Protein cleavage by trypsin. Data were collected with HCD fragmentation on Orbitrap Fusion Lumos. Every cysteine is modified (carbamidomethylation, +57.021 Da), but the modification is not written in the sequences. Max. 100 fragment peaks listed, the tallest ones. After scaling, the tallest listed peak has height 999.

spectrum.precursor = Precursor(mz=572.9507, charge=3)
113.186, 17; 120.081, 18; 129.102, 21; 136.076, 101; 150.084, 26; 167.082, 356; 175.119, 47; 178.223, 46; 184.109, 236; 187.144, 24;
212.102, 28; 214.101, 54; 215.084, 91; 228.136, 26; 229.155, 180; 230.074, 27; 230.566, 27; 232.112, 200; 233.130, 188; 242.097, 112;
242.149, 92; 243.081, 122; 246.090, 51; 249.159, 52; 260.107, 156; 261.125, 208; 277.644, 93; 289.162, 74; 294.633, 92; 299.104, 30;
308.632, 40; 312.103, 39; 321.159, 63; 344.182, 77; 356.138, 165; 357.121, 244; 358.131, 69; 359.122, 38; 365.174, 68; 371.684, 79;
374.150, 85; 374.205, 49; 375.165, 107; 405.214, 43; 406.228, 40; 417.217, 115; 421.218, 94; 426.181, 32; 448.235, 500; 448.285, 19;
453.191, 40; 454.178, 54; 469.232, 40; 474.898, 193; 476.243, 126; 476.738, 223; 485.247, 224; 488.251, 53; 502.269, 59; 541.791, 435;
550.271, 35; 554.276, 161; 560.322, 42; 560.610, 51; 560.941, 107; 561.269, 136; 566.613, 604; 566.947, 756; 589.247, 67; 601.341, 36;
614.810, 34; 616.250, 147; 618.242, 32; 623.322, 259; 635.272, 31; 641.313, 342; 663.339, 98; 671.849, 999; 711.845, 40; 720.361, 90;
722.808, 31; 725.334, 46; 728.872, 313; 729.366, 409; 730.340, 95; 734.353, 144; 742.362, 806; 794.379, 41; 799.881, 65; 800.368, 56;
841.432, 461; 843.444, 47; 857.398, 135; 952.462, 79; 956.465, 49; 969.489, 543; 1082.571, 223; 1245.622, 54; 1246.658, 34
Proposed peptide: QMNPYIQVTSHQNR isolated at M+1 (0.90)
Elemental formula: C72H114N24O23S | Bond coverage: 12 of 13 | Precursor neutral mass: 1715.830 Da (M+1 peak) | Order not fixed by the main ion series: Q1-M2
Assigned peaks:
671.85,y11++
742.36,y6
566.95,p-H2O+++ isotope
566.61,p-H2O+++
969.49,y8
448.24,y11+++
841.43,y7
541.79,y9++
641.31,y5
728.87,y12++
623.32,y10++
357.12,b3-NH3
184.11,int(NP-CO)
485.25,y8++
476.74,y8-NH3++
1082.57,y9
261.13,int(PY)
232.11,a2
233.13,int(PY-CO)
356.14,b3-H2O
554.28,y4
260.11,b2
616.25,b5-H2O
857.40,b7-H2O
476.24,y8-H2O++
243.08,b2-NH3
417.22,y3
242.10,b2-H2O
375.17,int(NPY)
136.08,Imm-Y
663.34,y11-NH3++
421.22,y7++
277.64,y4++
242.15,int(IQ)
720.36,y12-NH3++
374.15,b3
952.46,y8-NH3
371.68,y6++
289.16,y2
321.16,y5++
502.27,int(PYIQ)
454.18,b4-NH3
488.25,int(NPYI)
246.09,int(MN)
956.47,b8-H2O
374.21,int(PYI)
175.12,y1
725.33,y6-NH3
405.21,int(YIQ)
453.19,b4-H2O
614.81,y10-NH3++
212.10,int(NP)
228.14,int(QV)